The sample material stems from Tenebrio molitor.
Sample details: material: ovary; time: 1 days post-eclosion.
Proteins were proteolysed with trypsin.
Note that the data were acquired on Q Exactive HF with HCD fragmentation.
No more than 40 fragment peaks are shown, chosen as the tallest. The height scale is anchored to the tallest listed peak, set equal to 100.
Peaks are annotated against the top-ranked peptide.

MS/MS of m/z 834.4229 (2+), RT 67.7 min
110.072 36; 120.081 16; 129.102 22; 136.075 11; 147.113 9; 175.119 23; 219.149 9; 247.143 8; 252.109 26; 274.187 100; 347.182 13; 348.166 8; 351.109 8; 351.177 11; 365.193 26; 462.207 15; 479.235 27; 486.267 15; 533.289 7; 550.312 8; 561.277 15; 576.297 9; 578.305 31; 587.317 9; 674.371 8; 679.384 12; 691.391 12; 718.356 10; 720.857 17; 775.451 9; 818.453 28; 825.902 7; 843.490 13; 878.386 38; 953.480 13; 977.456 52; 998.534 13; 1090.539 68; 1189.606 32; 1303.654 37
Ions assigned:
110.072,imm H
175.119,y1
252.109,int(NH)
274.187,y2
347.182,b3-18
348.166,b3-17
351.177,int(HNV)
365.193,b3
462.207,b4-17
479.235,b4
486.267,y4
550.312,a5
561.277,b5-17
578.305,b5
587.317,y5
691.391,b6
718.356,y6
720.857,y12^2
825.902,precursor-17^2
878.386,y7
977.456,y8
1090.539,y9
1189.606,y10
1303.654,y11
Top candidate: LNHNVIVC(cam)MTPDVR
Reliability: confident
Could also be: nothing close
Mods: carbamidomethylation on C8
Elemental formula: C70H118N22O21S2
Theoretical neutral mass: 1666.8283 Da
Mass error: +1.7 ppm
Explained intensity: 76%
Bond coverage: 11 of 13
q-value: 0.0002
Protein match: Uncharacterized protein (GEV33_013483, A0A8J6H768)
Protein positions: 423-436
Organism: Tenebrio molitor
Observed mass: 1666.831 Da
Order not shown by the fragments: L1-N2, P11-D12